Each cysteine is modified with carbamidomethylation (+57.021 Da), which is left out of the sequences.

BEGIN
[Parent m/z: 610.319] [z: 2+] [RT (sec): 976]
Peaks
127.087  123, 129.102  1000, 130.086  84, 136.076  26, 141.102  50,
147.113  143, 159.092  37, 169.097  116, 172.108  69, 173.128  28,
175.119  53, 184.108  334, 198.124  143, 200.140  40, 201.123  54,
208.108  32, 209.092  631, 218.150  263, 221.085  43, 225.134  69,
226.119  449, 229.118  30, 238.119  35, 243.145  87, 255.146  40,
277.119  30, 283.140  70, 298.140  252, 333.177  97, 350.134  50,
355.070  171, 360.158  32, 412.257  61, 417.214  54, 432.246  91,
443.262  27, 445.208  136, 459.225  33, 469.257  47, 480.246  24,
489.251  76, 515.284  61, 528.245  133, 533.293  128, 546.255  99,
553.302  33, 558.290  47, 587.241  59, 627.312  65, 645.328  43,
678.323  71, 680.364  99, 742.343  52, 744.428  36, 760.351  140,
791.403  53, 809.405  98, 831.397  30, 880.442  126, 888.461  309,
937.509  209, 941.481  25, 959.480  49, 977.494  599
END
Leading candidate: NKPAEFTVDAK
Confidence in the match: almost certain, 99%
Mods: none; Calculated mass: 1218.6245 Da; Explained intensity: 54%
Peak annotations: 147.113: y1 +K | 218.150: y2 +A | 333.177: y3 +D | 432.246: y4 +V | 533.293: y5 +T | 680.364: y6 +F | 809.405: y7 +E | 880.442: y8 +A | 977.494: y9 +P | 489.251: y9++ | 553.302: y10++ +K | 243.145: b2 +NK | 129.102: y1-H2O | 130.086: y1-NH3 | 200.140: y2-H2O | 201.123: y2-NH3 | 515.284: y5-H2O | 959.480: y9-H2O | 480.246: y9-H2O++ | 225.134: b2-H2O | 226.119: b2-NH3 | 298.140: int. PAE | 445.208: int. PAEF | 546.255: int. PAEFT | 645.328: int. PAEFTV

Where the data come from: Organism: Homo sapiens. Conditions of this sample: clinical group: histologically normal; time: adult; material: monocytes; extract: basic reversed-phase peptide fractionation; method: basic reversed-phase fractionation, LTQ Orbitrap Elite; fraction: 26. MS/MS fragmentation: HCD.